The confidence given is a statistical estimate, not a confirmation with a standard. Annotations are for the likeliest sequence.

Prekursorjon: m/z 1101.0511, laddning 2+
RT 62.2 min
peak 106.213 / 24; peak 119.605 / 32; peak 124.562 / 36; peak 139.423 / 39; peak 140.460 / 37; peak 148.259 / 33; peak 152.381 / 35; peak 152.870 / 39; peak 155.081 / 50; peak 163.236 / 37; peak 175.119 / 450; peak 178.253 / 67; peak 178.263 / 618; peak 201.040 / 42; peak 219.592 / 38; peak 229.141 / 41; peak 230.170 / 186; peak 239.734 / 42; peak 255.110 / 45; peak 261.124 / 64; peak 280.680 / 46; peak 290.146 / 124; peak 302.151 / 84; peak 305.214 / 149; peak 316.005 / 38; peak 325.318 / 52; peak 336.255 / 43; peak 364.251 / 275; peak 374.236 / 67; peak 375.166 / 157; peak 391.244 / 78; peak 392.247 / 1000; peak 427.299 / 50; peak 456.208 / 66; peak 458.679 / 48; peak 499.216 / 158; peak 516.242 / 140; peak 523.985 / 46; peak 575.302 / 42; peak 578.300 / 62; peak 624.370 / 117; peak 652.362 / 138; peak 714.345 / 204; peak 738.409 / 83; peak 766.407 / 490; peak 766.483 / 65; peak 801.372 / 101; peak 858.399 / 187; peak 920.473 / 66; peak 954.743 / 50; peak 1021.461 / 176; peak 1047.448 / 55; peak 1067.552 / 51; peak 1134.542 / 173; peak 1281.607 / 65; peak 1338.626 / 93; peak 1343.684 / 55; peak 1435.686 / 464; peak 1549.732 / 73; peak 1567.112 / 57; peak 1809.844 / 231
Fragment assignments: 175.119 (y1) | 290.146 (y2) | 516.242 (y4) | 714.345 (y6) | 801.372 (y7) | 858.399 (y8) | 1021.461 (y9) | 1134.542 (y10) | 1281.607 (y11) | 1338.626 (y12) | 1435.686 (y13) | 1549.732 (y14) | 1809.844 (y16) | 392.247 (b1) | 652.362 (b3) | 766.407 (b4) | 920.473 (b6) | 1067.552 (b7) | 1343.684 (b9) | 499.216 (y4-NH3) | 364.251 (a1) | 624.370 (a3) | 738.409 (a4) | 155.081 (int PG) | 261.124 (int PY) | 302.151 (int PGF) | 375.166 (int PYN) | 578.300 (int PGFLY) | 305.214 (cleaved tag)
Candidate: (+304.21)-SPYNPGFLYGSPTPEDR
Assignment confidence: 0.99
Mods: a TMTpro tag on the N-terminus
Calculated mass: 2200.0761 Da
Precursor error: +5.2 ppm
Explained intensity: 71%
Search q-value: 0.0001
Source protein: Alpha-sarcoglycan (Sgca, P82350)
Observed mass: 2200.088 Da

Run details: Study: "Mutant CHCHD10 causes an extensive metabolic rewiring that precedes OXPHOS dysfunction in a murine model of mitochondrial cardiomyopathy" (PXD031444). Sample from Mus musculus. Recorded for this sample: material: heart. Digestion of the proteins employed trypsin. Peptides were fragmented with HCD and the spectra were recorded on Orbitrap Fusion Lumos.